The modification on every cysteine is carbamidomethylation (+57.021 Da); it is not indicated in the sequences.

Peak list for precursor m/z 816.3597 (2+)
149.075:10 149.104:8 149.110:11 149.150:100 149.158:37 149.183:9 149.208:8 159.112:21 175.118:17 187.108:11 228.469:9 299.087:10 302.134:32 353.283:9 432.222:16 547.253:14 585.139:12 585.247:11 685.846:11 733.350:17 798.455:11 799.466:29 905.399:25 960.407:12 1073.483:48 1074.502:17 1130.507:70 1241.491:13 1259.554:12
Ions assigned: 1130.507: y12+, 1073.483: y11+, 302.134: b3+, 905.399: y9+, 159.112: a2+, 733.350: y7+, 175.118: y1+, 432.222: y4+, 547.253: y5+, 1259.554: y13+, 187.108: b2+
Proposed peptide: SVDAEGPAGDSVDAEGR (prob. 0.99)
Modified residues: none; Calculated mass: 1630.7071 Da; Error: -1.4 ppm; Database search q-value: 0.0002; Species: Homo sapiens; Peptide ends: one end was not made by the enzyme

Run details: The sample is from Homo sapiens. Sample details: material: retinal pigment epithelium, organelle-enriched fraction; clinical group: no AMD (Minnesota Grading System stage 1). The digestion used trypsin. Data acquired on Orbitrap Fusion Lumos.